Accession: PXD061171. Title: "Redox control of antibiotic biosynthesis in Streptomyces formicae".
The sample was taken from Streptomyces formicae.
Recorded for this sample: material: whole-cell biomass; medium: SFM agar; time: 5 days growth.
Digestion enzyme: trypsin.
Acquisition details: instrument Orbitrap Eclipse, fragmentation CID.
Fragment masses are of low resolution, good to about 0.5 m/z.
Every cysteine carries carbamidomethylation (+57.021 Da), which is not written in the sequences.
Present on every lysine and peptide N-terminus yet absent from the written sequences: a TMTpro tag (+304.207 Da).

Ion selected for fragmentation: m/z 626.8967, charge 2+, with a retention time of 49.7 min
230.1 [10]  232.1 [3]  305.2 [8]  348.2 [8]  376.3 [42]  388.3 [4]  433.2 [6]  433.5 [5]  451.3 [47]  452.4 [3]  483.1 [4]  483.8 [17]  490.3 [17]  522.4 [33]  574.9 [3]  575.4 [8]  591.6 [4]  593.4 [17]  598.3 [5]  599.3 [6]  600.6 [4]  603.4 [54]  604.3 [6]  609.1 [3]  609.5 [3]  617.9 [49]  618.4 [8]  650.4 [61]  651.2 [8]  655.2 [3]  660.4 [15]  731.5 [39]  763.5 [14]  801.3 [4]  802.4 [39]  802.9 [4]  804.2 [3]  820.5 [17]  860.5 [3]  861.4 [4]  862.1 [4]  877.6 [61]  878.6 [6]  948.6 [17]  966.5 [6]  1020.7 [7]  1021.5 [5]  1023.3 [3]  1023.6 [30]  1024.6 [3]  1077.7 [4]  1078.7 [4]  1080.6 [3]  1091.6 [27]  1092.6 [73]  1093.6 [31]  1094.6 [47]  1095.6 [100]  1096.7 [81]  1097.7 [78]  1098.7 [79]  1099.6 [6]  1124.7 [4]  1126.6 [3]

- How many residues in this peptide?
  It contains 8 residues.

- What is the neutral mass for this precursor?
  Computed: 1251.779 Da. Method: (m/z − 1.00728) × 2.

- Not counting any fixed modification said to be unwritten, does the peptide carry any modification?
  No modification to report.

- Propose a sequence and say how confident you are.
    AGGIGAAK | 0.99

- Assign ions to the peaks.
  451.3: y_1+
522.4: y_2+
593.4: y_3+
650.4: y_4+
763.5: y_5+
820.5: y_6+
877.6: y_7+
376.3: b_1+
433.2: b_2+
490.3: b_3+
603.4: b_4+
660.4: b_5+
731.5: b_6+
802.4: b_7+
860.5: y_7-NH3+
348.2: a_1+
575.4: y_3-H2O+ or a_4+
617.9: parent-H2O++
452.4: y_1+ iso1
604.3: b_4+ iso1
878.6: y_7+ iso1

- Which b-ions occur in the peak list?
  b1, b2, b3, b4, b5, b6 and b7.

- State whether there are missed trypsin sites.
  Count: 0.